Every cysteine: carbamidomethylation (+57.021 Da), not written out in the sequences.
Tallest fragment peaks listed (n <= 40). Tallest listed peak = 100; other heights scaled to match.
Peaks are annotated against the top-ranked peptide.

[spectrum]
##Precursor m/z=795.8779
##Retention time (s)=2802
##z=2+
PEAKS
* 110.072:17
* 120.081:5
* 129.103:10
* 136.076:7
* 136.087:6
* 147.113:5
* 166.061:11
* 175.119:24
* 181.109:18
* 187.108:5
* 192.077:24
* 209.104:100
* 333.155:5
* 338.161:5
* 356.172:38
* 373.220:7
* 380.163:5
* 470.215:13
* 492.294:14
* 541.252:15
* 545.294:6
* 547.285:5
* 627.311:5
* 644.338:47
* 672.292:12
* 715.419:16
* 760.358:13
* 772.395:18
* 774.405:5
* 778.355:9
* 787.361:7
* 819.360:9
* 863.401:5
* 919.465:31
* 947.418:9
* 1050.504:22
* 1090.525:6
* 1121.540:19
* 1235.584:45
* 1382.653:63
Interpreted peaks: 175.12 is y1, 373.22 is y3, 547.29 is y5, 644.34 is y6, 772.40 is y7, 919.47 is y8, 1050.50 is y9, 1121.54 is y10, 1235.58 is y11, 1382.65 is y12, 760.36 is y13++, 209.10 is b2, 356.17 is b3, 470.22 is b4, 541.25 is b5, 672.29 is b6, 819.36 is b7, 947.42 is b8, 627.31 is y6-NH3, 338.16 is b3-H2O, 181.11 is a2, 787.36 is precursor-NH3++, 333.16 is int. FNA, 110.07 is immonium H, 120.08 is immonium F
Candidate sequences:
1. AHFNAMFQPSSPTR	secure
Mods: none | Formula: C70H103N21O20S | Theoretical neutral mass: 1589.7409 Da | Backbone bonds with an ion: 11 of 13 | Protein's organism: Homo sapiens | Observed mass: 1589.741 Da | Stretches of unproven order: P12-T13

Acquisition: Sample: Homo sapiens. Recorded for this sample: material: kidney tissue; method: LC-MS/MS, Q Exactive HF. Protein digestion was performed with trypsin. Fragmented using HCD.